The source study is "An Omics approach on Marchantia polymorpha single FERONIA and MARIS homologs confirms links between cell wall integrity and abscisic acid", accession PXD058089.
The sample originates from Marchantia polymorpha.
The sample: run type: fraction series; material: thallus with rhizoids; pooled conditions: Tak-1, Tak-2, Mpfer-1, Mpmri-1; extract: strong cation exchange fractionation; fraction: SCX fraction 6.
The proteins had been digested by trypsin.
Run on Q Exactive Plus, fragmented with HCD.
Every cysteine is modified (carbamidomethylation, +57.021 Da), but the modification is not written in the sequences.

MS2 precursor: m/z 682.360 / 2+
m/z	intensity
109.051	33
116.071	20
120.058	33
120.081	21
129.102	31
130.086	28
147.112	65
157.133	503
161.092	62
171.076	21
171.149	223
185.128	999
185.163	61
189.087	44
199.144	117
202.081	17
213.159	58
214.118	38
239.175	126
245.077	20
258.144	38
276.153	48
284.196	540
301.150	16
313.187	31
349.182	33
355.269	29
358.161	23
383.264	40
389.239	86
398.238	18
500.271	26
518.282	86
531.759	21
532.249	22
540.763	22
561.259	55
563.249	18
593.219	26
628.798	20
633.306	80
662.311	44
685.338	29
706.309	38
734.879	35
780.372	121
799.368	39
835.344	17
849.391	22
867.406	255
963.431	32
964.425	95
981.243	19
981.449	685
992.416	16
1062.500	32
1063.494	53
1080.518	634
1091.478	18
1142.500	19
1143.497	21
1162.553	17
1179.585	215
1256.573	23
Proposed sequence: ALVVNSFDELEK
Confidence: 99%
PTMs: none
Backbone bonds with an ion: 10 of 11
Neutral mass: 1362.705 Da
Assigned peaks: 185.13 [b2]; 981.45 [y8]; 1080.52 [y9]; 284.20 [b3]; 157.13 [a2]; 867.41 [y7]; 171.15 [int VV-CO]; 1179.59 [y10]; 780.37 [y6]; 199.14 [int VV]; 964.43 [y8-NH3]; 518.28 [y4]; 389.24 [y3]; 633.31 [y5]; 147.11 [y1]; 185.16 [int LV-CO]; 213.16 [int LV]; 1063.49 [y9-NH3]; 276.15 [y2]; 383.26 [b4]; 214.12 [int VN]; 258.14 [y2-H2O]; 963.43 [y8-H2O]; 1062.50 [y9-H2O]; 129.10 [y1-H2O]; 313.19 [int VVN]; 355.27 [a4]; 130.09 [y1-NH3]; 500.27 [y4-H2O]; 358.16 [int DEL]; 532.25 [y9-NH3(2+)]; 849.39 [y7-H2O]; 540.76 [y9(2+)]; 531.76 [y9-H2O(2+)]; 120.08 [Imm-F]; 245.08 [int DE]; 202.08 [int NS]; 1162.55 [y10-NH3]; 301.15 [int VNS]
Probably mixed in: TSDGTIVLLDEVHTPDSSR (3+, m/z 681.34): 189.09 [b2]; 349.18 [y3]; 561.26 [y5]; 662.31 [y6]; 799.37 [y7]; 1142.50 [y10]